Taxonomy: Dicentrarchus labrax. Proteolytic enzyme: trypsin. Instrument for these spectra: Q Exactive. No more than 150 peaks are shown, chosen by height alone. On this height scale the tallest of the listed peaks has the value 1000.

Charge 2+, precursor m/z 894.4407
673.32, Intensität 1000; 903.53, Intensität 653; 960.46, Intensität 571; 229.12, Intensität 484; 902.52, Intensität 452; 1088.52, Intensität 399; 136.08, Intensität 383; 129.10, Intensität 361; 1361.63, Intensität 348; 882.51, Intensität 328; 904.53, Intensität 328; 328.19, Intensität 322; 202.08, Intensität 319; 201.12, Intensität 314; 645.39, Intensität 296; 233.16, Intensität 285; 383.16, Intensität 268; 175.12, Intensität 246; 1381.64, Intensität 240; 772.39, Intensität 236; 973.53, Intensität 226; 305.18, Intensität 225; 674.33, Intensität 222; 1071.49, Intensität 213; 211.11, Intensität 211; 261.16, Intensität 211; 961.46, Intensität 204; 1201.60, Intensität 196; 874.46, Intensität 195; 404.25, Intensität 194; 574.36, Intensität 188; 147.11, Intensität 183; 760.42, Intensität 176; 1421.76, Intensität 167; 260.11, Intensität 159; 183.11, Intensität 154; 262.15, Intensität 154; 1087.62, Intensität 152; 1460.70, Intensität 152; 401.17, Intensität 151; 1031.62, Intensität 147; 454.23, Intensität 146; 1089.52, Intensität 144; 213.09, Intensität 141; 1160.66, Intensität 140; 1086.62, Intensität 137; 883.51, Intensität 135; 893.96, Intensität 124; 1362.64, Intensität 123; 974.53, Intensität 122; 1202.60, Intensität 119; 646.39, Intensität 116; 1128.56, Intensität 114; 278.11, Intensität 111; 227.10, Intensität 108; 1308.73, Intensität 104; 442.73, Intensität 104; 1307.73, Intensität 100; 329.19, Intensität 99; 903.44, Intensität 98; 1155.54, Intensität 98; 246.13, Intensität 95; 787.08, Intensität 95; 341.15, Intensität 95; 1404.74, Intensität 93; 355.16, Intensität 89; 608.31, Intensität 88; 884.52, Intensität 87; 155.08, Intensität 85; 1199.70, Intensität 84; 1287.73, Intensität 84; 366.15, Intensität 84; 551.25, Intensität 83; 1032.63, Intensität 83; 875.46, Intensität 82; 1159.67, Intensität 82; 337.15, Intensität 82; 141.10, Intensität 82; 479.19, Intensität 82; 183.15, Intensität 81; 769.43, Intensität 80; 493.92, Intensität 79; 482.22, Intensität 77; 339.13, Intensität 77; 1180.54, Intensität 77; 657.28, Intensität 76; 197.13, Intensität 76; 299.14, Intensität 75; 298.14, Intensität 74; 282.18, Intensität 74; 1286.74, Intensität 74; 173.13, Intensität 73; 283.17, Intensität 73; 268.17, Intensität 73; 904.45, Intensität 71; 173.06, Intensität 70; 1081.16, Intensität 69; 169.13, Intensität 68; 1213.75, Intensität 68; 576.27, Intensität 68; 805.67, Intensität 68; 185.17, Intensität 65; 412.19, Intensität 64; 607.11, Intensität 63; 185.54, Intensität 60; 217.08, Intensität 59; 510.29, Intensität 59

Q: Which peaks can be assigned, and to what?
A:
y1 175.12
y2 262.15
y5 576.27
y6 673.32
y7 772.39
y8 903.44
y9 960.46
y10 1088.52
y11 1201.60
y12 1361.63
y13 1460.70
b2 229.12
b3 328.19
y10-NH3 1071.49
b2-H2O 211.11
a2 201.12
int VPA 268.17
b3 M+1 329.19
y6 M+1 674.33
y8 M+1 904.45
y9 M+1 961.46
y10 M+1 1089.52
y11 M+1 1202.60
y12 M+1 1362.64

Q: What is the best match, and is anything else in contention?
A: DLVVC(cam)LQGMVPANESR
Chance of being right: 99%
Next best: n/a

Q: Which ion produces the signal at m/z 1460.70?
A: The ion y13 gives the peak at m/z 1460.70; it corresponds to the last 13 residues (VCLQGMVPANESR), charge 1+.

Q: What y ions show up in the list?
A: y1, y2, y5, y6, y7, y8, y9, y10, y11, y12 and y13.